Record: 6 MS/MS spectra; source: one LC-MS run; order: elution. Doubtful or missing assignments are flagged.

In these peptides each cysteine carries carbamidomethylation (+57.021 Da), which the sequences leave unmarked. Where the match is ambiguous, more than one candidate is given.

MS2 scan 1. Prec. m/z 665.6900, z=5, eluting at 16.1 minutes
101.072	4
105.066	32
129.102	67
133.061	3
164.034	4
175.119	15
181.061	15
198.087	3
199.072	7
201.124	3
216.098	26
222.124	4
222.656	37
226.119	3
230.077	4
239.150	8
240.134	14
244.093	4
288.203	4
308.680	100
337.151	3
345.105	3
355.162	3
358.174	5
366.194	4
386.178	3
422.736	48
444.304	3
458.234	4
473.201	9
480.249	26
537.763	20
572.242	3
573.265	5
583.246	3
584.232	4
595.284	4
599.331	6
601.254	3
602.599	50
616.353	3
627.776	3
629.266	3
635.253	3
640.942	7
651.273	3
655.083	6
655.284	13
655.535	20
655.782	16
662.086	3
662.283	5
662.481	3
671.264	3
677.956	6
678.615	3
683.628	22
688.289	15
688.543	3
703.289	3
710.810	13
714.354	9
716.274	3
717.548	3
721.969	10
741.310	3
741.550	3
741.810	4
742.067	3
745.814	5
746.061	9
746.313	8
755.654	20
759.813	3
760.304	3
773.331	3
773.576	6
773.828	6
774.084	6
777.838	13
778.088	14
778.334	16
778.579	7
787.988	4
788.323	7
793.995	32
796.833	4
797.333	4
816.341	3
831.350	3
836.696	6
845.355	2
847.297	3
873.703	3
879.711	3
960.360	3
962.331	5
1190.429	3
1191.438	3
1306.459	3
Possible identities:
1. SQKNDDQKDTDQDGRGDACDDDIDGDRIR via the M+1 peak, 0.90
Cleavages seen: 22 of 28; Neutral mass: 3323.414 Da (M+1 peak)
Peak assignments: imm(Q) 101.07 | y1 175.12 | b2-H2O 198.09 | b2-NH3 199.07 | b2 216.10 | y3 2+ 222.66 | int. ND 230.08 | int. DQ 244.09 | y2 288.20 | y5 2+ 308.68 | int. NDD 345.11 | int. KND 358.17 | y6 2+ 366.19 | int. DGRG 386.18 | y7 2+ 422.74 | y3 444.30 | b4 458.23 | int. KNDD 473.20 | y8 2+ 480.25 | y9 2+ 537.76 | b5 573.27 | y5-NH3 599.33 | y16 3+ 602.60 | y5 616.35 | b11-H2O 2+ 629.27 | y17 3+ 640.94 | prec-NH3 5+ 662.09 | prec-NH3 5+ iso1 662.28 | prec-NH3 5+ iso2 662.48 | b6-NH3 671.26 | y18 3+ 683.63 | b6 688.29 | y12 2+ 710.81 | y6-NH3 714.35 | y19 3+ 721.97 | y20 3+ 755.65 | b13 2+ 759.81 | b14 2+ 788.32 | y21 3+ 794.00 | y14 2+ 796.83 | y14 2+ iso1 797.33 | b7 816.34 | y22 3+ 836.70

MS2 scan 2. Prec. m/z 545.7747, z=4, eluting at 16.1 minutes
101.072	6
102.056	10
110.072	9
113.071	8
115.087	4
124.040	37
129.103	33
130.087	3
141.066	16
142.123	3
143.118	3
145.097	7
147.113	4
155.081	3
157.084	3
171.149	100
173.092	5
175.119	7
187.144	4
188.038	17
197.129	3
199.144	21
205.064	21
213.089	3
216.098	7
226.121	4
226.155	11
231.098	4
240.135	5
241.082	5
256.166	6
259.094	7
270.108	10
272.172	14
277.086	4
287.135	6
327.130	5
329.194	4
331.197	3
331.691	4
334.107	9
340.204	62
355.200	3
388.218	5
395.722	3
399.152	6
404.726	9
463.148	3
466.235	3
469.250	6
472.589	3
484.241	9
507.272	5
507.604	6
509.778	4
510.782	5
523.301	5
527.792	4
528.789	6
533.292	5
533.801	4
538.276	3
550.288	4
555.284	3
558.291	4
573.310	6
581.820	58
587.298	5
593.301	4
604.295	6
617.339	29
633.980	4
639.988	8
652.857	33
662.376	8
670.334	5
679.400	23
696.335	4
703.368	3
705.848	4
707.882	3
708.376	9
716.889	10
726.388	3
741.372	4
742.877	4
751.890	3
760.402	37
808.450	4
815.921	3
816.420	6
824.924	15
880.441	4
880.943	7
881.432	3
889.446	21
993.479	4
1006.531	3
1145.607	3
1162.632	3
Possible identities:
1. VVGM[+15.9949]EESQAAPKEEPGPRPR, 0.99
Cleavages seen: 15 of 19; Neutral mass: 2179.070 Da
Peak assignments: imm(Q) 101.07 | imm(E) 102.06 | int. PG 155.08 | a2 171.15 | y1 175.12 | b2 199.14 | int. GM[+15.9949] 205.06 | int. SQ 216.10 | int. PK 226.16 | int. EE-CO 231.10 | int. AAP 240.14 | int. EE-H2O 241.08 | b3 256.17 | int. EE 259.09 | y2 272.17 | int. M[+15.9949]E 277.09 | int. SQA 287.14 | y6-NH3 2+ 331.69 | int. GM[+15.9949]E 334.11 | y6 2+ 340.20 | int. PKE 355.20 | y10 3+ 388.22 | y7-H2O 2+ 395.72 | y7 2+ 404.73 | int. GM[+15.9949]EE 463.15 | y8 2+ 469.25 | int. PKEE 484.24 | y14 3+ 507.27 | y14 3+ iso1 507.60 | y9 2+ 533.29 | y15 3+ 550.29 | y10-NH3 2+ 573.31 | y10 2+ 581.82 | y16 3+ 593.30 | y11 2+ 617.34 | y12 2+ 652.86 | y6-NH3 662.38 | y6 679.40 | y13-H2O 2+ 707.88 | y13-NH3 2+ 708.38 | y13 2+ 716.89 | y14-NH3 2+ 751.89 | y14 2+ 760.40 | y7 808.45 | y15-H2O 2+ 815.92 | y15-H2O 2+ iso1 816.42 | y15 2+ 824.92 | y16-H2O 2+ 880.44 | y16-H2O 2+ iso1 880.94 | y16 2+ 889.45 | y10-NH3 1145.61 | y10 1162.63

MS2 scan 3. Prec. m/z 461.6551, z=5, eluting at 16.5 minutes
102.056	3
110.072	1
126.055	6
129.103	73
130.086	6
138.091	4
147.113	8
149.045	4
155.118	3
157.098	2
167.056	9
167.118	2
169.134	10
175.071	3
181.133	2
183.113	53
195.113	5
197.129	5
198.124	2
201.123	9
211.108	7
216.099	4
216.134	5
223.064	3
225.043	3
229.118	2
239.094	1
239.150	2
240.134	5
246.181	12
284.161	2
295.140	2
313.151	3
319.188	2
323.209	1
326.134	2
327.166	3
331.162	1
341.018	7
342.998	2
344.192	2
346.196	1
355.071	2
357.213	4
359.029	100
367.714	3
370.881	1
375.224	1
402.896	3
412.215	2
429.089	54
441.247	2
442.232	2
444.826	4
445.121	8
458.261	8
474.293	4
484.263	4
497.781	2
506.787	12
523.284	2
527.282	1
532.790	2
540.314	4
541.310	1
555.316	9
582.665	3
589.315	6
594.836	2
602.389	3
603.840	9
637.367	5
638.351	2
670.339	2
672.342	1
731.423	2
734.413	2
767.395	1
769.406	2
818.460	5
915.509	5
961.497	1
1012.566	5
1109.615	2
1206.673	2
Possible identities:
1. EVDSKPVSQKPPPPSEKVEVK, 0.99
Cleavages seen: 13 of 20; Neutral mass: 2303.239 Da
Peak assignments: a1 102.06 | y1-H2O 129.10 | y1-NH3 130.09 | y1 147.11 | a2 201.12 | b2-H2O 211.11 | b2 229.12 | y2 246.18 | int. PVS 284.16 | int. DSK-H2O 313.15 | int. KPP 323.21 | b3-H2O 326.13 | int. DSK 331.16 | int. SQK 344.19 | y3-H2O 357.21 | y3 375.22 | y11 3+ 402.90 | int. SQKP 441.25 | int. PSEK 442.23 | y8 2+ 458.26 | y4 474.29 | y9-H2O 2+ 497.78 | y9 2+ 506.79 | int. PVSQK 540.31 | y10 2+ 555.32 | y16 3+ 582.67 | b11-H2O 2+ 589.32 | y11-H2O 2+ 594.84 | y5 602.39 | y11 2+ 603.84 | int. PVSQKP 637.37 | int. PPSEKV 638.35 | int. PSEKVE 670.34 | y6 731.42 | y7 818.46 | y8 915.51 | y9 1012.57 | y10 1109.62 | y11 1206.67

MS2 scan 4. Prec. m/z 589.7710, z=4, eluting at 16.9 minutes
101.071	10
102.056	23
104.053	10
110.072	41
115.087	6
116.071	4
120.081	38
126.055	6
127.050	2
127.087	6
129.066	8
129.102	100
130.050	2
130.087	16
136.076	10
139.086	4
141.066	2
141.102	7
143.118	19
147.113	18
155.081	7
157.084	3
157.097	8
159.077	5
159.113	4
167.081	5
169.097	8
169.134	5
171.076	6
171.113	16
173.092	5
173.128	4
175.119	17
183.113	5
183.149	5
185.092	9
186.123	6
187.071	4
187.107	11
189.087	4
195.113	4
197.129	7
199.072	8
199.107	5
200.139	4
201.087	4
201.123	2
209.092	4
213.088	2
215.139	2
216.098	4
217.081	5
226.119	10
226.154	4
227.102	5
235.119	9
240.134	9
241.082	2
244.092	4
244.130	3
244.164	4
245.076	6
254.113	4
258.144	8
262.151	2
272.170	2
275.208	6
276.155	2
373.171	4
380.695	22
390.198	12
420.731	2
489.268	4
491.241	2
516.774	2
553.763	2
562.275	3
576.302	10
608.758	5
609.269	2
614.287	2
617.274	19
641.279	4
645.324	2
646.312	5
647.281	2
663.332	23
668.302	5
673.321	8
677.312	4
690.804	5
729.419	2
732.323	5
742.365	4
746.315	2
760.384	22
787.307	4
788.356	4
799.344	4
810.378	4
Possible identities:
1. VAMNKEHHN[+0.9840]GNFTDPSSVNEK, 0.70
2. VAMNKEHHNGN[+0.9840]FTDPSSVNEK, 0.15
3. VAMN[+0.9840]KEHHNGNFTDPSSVNEK, 0.10
The peaks do not settle the modification site.
Neutral mass: 2355.055 Da
Peak assignments under the best match: imm(E) 102.06 | imm(M) 104.05 | imm(H) 110.07 | imm(F) 120.08 | y1-H2O 129.10 | y1-NH3 130.09 | a2 143.12 | y1 147.11 | int. PS-CO 157.10 | int. SV-CO 159.11 | int. PS-H2O 167.08 | int. SV-H2O 169.10 | b2 171.11 | int. PS 185.09 | int. SV 187.11 | int. TD-CO 189.09 | int. TD-H2O 199.07 | int. DP 213.09 | int. NE-CO 216.10 | int. TD 217.08 | int. NE 244.09 | y2-H2O 258.14 | y2 276.16 | y3-NH3 373.17 | y7 2+ 380.70 | y3 390.20 | y4 489.27 | y5 576.30 | b11-NH3 2+ 608.76 | b11 2+ 617.27 | y6-H2O 645.32 | y6-NH3 646.31 | y6 663.33 | b12 2+ 690.80 | b13-H2O 2+ 732.32 | y7-H2O 742.37 | y7 760.38

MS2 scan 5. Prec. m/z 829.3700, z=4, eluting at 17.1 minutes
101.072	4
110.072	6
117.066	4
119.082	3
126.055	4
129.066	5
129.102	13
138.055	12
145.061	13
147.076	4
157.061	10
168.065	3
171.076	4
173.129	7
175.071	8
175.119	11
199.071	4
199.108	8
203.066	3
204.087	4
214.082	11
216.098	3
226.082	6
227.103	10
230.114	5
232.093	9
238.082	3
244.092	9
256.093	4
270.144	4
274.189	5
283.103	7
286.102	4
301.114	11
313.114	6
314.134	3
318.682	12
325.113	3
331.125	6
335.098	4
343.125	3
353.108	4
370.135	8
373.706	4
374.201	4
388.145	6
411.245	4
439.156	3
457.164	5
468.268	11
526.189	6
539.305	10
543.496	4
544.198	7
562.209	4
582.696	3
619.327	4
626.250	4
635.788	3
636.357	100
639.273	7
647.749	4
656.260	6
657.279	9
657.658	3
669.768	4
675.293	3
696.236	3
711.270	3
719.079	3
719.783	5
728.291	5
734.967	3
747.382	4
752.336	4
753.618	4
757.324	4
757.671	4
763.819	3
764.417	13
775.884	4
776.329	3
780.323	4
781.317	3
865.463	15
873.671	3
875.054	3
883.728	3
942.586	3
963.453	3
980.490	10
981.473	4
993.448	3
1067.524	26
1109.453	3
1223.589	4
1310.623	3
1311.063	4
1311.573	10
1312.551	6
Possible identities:
1. SGSSSSSIPESQSNHSNQSDSGVSDTQPAGHVR via the M+1 peak, 0.85
Cleavages seen: 12 of 32; Neutral mass: 3313.451 Da (M+1 peak)
Peak assignments: imm(Q) 101.07 | imm(H) 110.07 | a2 117.07 | int. AG 129.07 | b2 145.06 | int. SS-CO 147.08 | int. SS-H2O 157.06 | int. SS 175.07 | y1 175.12 | int. PE-CO 199.11 | int. SD 203.07 | b3-H2O 214.08 | int. SQ 216.10 | int. PE 227.10 | int. TQ 230.11 | b3 232.09 | y2 274.19 | b4-H2O 301.11 | int. QSD-H2O 313.11 | int. PES 314.13 | y6 2+ 318.68 | int. QSD 331.13 | y7-NH3 2+ 374.20 | b5-H2O 388.15 | y3 411.25 | y4 468.27 | y5 539.31 | b7-H2O 562.21 | y6-NH3 619.33 | y6 636.36 | b8-H2O 675.29 | y7-NH3 747.38 | y7 764.42 | y8 865.46 | y9 980.49 | y10 1067.52

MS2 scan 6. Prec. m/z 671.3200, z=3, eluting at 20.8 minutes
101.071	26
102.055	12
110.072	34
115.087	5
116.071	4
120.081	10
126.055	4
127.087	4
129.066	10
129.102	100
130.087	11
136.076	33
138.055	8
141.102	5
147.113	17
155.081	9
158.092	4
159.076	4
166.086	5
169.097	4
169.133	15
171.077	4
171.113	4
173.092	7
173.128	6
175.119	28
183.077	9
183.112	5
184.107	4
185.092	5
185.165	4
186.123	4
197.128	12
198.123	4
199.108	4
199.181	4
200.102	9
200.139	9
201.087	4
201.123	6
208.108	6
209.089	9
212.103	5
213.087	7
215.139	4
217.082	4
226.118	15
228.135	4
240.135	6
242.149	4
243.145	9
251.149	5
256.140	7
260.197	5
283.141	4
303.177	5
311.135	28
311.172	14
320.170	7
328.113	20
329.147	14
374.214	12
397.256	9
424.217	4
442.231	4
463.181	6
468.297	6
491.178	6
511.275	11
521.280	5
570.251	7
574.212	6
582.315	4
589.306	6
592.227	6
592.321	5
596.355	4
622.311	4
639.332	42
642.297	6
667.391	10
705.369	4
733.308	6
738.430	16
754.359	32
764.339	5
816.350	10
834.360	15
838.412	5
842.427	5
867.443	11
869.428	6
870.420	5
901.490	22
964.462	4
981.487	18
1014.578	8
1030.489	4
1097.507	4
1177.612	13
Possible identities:
1. KNPDDYTPVNIDGAHAQR via the M+1 peak, 0.90
Cleavages seen: 13 of 17; Neutral mass: 2010.938 Da (M+1 peak)
Peak assignments: imm(Q) 101.07 | imm(H) 110.07 | imm(Y) 136.08 | y1-NH3 158.09 | y1 175.12 | b2-NH3 226.12 | b2 243.15 | y4 2+ 256.14 | y2 303.18 | int. PVN 311.17 | y6 2+ 320.17 | int. PDD 328.11 | y3 374.21 | int. VNID 442.23 | int. PDDY 491.18 | y4 511.28 | b5 570.25 | y5 582.32 | y11 2+ 589.31 | int. PDDYT 592.23 | y6-NH3 622.31 | y6 639.33 | b6 733.31 | y7 754.36 | b7-H2O 816.35 | b7 834.36 | y8 867.44 | y9-NH3 964.46 | y9 981.49 | b9 1030.49 | y11 1177.61

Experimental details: The sample under study is from Homo sapiens. Proteome profiling of breast tumor biopsies from breast adenocarcinoma patients to assess the functional state of cancer-associated fibroblasts. Biopsies were taken at different distances from the tumor. Here the runs are cytosolic fractions of tumor tissue from three patients, with technical repeat injections. The sample: material: breast tumor biopsy tissue; clinical group: breast adenocarcinoma. Peptides were generated by digestion with trypsin. Fragmented by HCD.